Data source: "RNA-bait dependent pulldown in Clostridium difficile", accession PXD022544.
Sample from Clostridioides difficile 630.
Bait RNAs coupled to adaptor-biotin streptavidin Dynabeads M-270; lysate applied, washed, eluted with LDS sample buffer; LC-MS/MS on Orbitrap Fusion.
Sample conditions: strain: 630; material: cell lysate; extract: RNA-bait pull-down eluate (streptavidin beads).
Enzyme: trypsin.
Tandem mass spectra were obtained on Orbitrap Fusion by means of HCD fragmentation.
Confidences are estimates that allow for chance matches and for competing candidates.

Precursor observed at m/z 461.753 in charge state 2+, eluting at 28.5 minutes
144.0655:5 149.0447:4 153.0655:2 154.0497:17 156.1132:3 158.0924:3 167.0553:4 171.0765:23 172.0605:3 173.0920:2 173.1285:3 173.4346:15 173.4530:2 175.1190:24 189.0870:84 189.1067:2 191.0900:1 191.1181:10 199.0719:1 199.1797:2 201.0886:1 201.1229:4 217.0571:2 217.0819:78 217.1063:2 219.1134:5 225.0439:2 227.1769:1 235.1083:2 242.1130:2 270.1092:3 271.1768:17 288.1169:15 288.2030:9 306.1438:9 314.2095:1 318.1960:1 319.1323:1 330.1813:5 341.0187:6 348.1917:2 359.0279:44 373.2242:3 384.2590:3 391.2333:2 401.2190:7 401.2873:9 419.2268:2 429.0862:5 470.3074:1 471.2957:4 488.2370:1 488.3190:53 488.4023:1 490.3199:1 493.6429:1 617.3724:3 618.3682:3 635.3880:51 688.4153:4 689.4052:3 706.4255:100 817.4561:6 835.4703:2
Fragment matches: {"y1+": 175.1190, "y2+": 288.2030, "y3+": 401.2873, "y4+": 488.3190, "y5+": 635.3880, "y5++": 318.1960, "y6+": 706.4255, "y7+": 835.4703, "b2+": 217.0819, "b3+": 288.1169, "y1-NH3+": 158.0924, "y2-NH3+": 271.1768, "y3-NH3+": 384.2590, "y4-H2O+": 470.3074, "y4-NH3+": 471.2957, "y5-H2O+": 617.3724, "y6-H2O+": 688.4153, "y7-H2O+": 817.4561, "b2-H2O+": 199.0719, "b3-H2O+": 270.1092, "a2+": 189.0870, "int EA-CO": 173.0920, "int SI-CO": 173.1285, "int AF-CO": 191.1181, "int II-CO": 199.1797, "int EA": 201.0886, "int SI": 201.1229, "int AF": 219.1134, "int II": 227.1769, "int FS": 235.1083, "int AFS": 306.1438, "int SII": 314.2095, "int FSI-H2O": 330.1813, "int FSI": 348.1917, "int AFSI": 419.2268}
Ranked matches:
- SEAFSIIR, 0.99
Chemical formula: C41H67N11O13
Theoretical neutral mass: 921.4920 Da
Intensity explained: 76%
Bonds covered: 7 of 7
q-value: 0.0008
Precursor neutral mass: 921.491 Da
Residues whose order the peaks leave open: none